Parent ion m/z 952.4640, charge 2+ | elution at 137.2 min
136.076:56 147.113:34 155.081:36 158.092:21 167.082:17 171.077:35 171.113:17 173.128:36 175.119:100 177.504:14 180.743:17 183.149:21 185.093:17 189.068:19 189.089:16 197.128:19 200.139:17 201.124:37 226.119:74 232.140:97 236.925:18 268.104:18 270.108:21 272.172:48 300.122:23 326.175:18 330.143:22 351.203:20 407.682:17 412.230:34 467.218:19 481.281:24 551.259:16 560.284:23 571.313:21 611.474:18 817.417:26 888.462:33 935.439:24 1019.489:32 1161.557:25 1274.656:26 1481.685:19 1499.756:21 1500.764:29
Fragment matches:
| m/z | ion |
|---|---|
| 158.092 | y1-NH3 |
| 175.119 | y1 |
| 189.089 | a2 |
| 226.119 | int(PGA) |
| 232.140 | y2 |
| 300.122 | b3-H2O |
| 330.143 | y3-NH3 |
| 481.281 | int(PGALAA) |
| 560.284 | y6 |
| 817.417 | y9 |
| 888.462 | y10 |
| 1019.489 | y11 |
| 1161.557 | y13 |
| 1274.656 | y14 |
| 1499.756 | y17 |
| 1500.764 | y17 13C |
Leading candidate: ESTSPGALAAMASGLGGVDGR [strong]
Chemical formula: C77H130N24O30S; Organism: Chlamydomonas reinhardtii; Observed mass: 1902.913 Da; Residues whose order the peaks leave open: E1-S4, P5-A7, S13-L15, G16-D19

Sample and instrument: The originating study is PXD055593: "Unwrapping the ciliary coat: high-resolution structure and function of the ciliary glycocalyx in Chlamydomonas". Derived from Chlamydomonas reinhardtii. Conditions of this sample: strain: M32; genotype: wild type; material: isolated cilia. The enzyme used for digestion was trypsin. Instrument: Q Exactive HF (fragmentation by HCD).